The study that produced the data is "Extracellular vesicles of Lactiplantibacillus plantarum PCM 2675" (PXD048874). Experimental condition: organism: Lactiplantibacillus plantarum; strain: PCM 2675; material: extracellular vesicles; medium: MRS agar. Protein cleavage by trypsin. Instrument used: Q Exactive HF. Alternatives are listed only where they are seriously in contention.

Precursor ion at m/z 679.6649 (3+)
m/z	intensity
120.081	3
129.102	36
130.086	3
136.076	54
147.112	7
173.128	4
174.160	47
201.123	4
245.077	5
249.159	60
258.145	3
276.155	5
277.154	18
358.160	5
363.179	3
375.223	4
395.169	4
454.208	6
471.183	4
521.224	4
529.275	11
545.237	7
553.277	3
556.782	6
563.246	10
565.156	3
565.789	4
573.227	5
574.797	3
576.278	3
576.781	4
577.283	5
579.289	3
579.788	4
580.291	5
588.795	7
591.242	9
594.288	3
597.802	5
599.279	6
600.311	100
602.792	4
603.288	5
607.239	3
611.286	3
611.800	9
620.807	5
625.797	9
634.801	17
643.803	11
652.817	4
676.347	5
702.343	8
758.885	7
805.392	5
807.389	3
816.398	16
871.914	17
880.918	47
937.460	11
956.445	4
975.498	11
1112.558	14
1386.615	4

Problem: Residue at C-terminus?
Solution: Lysine (K)

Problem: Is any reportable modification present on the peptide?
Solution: Modifications to report: none.

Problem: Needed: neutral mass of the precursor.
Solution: (m/z − 1.00728) × 3 = 2035.973 Da.

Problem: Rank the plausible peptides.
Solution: YLEDLYQHGIEVSDVEK
Est. probability: 99%

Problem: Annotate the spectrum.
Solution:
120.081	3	?
129.102	36	y1-H2O
130.086	3	y1-NH3
136.076	54	imm. Y
147.112	7	y1
173.128	4	?
174.160	47	?
201.123	4	?
245.077	5	internal-ED
249.159	60	a2
258.145	3	y2-H2O
276.155	5	y2
277.154	18	b2
358.160	5	internal-LED
363.179	3	?
375.223	4	y3
395.169	4	?
454.208	6	?
471.183	4	?
521.224	4	b4
529.275	11	?
545.237	7	?
553.277	3	?
556.782	6	y10++
563.246	10	?
565.156	3	?
565.789	4	?
573.227	5	?
574.797	3	?
576.278	3	?
576.781	4	?
577.283	5	y5
579.289	3	?
579.788	4	?
580.291	5	?
588.795	7	?
591.242	9	?
594.288	3	?
597.802	5	?
599.279	6	?
600.311	100	?
602.792	4	?
603.288	5	?
607.239	3	?
611.286	3	?
611.800	9	y11-H2O++
620.807	5	y11++
625.797	9	?
634.801	17	?
643.803	11	?
652.817	4	?
676.347	5	y6
702.343	8	y12++
758.885	7	y13++
805.392	5	y7
807.389	3	y14-H2O++
816.398	16	y14++
871.914	17	y15-H2O++
880.918	47	y15++
937.460	11	y16++
956.445	4	?
975.498	11	y9
1112.558	14	y10
1386.615	4	?

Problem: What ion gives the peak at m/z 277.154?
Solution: Ion b2 is the peak at m/z 277.154: the first 2 residues (YL), charge 1+.